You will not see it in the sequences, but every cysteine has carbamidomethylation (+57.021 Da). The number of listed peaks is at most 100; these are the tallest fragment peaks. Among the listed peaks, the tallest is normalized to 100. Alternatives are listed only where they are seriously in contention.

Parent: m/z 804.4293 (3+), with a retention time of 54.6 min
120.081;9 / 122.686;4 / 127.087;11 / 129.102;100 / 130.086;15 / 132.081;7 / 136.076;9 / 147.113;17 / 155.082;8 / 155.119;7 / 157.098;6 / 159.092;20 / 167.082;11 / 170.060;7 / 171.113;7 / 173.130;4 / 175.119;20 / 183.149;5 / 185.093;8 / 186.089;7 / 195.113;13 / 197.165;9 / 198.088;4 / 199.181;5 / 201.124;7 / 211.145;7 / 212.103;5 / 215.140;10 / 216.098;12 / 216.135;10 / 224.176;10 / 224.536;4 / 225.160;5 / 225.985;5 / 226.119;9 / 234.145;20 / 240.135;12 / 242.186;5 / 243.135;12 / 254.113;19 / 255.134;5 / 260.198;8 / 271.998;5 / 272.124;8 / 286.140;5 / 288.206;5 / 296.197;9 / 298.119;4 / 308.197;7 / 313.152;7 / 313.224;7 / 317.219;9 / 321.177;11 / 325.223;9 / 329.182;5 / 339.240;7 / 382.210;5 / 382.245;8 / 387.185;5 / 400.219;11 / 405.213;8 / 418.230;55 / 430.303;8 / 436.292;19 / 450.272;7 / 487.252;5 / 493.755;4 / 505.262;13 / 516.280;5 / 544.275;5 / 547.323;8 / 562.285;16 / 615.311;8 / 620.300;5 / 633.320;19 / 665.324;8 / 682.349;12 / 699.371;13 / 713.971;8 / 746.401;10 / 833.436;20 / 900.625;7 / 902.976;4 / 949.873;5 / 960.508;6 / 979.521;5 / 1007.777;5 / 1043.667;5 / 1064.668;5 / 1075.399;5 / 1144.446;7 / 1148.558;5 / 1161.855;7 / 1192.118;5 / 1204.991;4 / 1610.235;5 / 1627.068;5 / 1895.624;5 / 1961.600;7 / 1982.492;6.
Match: KLASQGNPPLKEWQSLAGSPSSK at M+1 (confidence 90%)
Mods: none; Molecular formula: C106H172N30O34; Calculated monoisotopic mass: 2409.2652 Da; Explained intensity: 52%; Cleavages seen: 11 of 22; Protein: Peroxisomal bifunctional enzyme (EHHADH, Q08426); Residues: 700-722; Species: Homo sapiens; Precursor neutral mass: 2410.266 Da (M+1 peak)
Annotated peaks:
129.10: y1-H2O
130.09: y1-NH3
147.11: y1
159.09: Imm-W
198.09: AGS-H2O internal
216.10: AGS internal
216.14: y2-H2O
224.18: b2-H2O
225.16: b2-NH3
234.15: y2
242.19: b2
254.11: SPS-H2O internal
272.12: SPS internal
296.20: b3-NH3
308.20: PPL internal
313.15: AGSP internal
313.22: b3
321.18: y3
329.18: QSL internal
339.24: PLK internal
382.25: b4-H2O
400.22: y4-H2O
418.23: y4
436.29: PPLK internal
487.25: y5-H2O
505.26: y5
544.28: y6-H2O
562.29: y6
615.31: y7-H2O
633.32: y7
682.35: b7-NH3
746.40: y8
833.44: y9

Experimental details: Organism of origin: Homo sapiens. Conditions of this sample: clinical group: histologically normal; time: adult; material: kidney; extract: SDS-PAGE gel protein fractionation; method: gel fractionation, LTQ Orbitrap Elite; fraction: 17. The enzyme used for digestion was trypsin. The method of fragmentation was HCD.